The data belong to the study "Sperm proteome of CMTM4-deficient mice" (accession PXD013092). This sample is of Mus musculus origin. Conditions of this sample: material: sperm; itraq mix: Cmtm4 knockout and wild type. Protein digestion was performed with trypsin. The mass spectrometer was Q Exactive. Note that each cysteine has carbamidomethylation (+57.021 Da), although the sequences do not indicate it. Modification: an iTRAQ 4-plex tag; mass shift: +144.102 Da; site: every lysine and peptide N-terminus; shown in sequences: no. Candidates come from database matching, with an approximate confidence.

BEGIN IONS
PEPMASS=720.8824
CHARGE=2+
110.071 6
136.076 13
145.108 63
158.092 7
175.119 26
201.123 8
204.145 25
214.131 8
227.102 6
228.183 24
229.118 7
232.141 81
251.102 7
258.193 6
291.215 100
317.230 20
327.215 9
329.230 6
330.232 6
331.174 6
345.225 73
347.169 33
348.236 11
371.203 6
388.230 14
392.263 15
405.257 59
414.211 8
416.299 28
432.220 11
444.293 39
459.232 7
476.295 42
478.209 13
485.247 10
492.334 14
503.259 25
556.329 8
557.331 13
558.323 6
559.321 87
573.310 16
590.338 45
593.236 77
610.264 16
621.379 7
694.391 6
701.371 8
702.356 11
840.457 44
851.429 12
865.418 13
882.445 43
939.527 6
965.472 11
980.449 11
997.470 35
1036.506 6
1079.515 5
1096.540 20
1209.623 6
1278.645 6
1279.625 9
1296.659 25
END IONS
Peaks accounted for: [(136.076, "immonium Y"), (145.108, "whole tag"), (204.145, "a1+"), (232.141, "b1+"), (291.215, "y1+"), (317.230, "a2+"), (327.215, "b2-H2O+"), (345.225, "b2+"), (388.230, "y2-NH3+"), (405.257, "y2+"), (416.299, "a3+"), (444.293, "b3+"), (476.295, "y3+"), (559.321, "b4+"), (573.310, "y4-NH3+"), (590.338, "y4+"), (701.371, "y5-H2O+"), (702.356, "y5-NH3+"), (851.429, "b6+"), (865.418, "y6-NH3+"), (882.445, "y6+"), (965.472, "b7+"), (980.449, "y7-NH3+"), (997.470, "y7+"), (1036.506, "b8+"), (1079.515, "y8-NH3+"), (1096.540, "y8+"), (1209.623, "y9+")]
Likeliest peptide: SLVDYENANK
P(correct): 0.99
PTMs: only the fixed ones
Molecular formula: C57[13C]6H101N15[15N]2O21
Theoretical neutral mass: 1439.7500 Da
Mass error: +0.2 ppm
Share of listed intensity explained: 64%
Bond coverage: 8 of 9
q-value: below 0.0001
Source protein: Sorting nexin-6 (Snx6, Q6P8X1)
Order not fixed by the main ion series: Y5-E6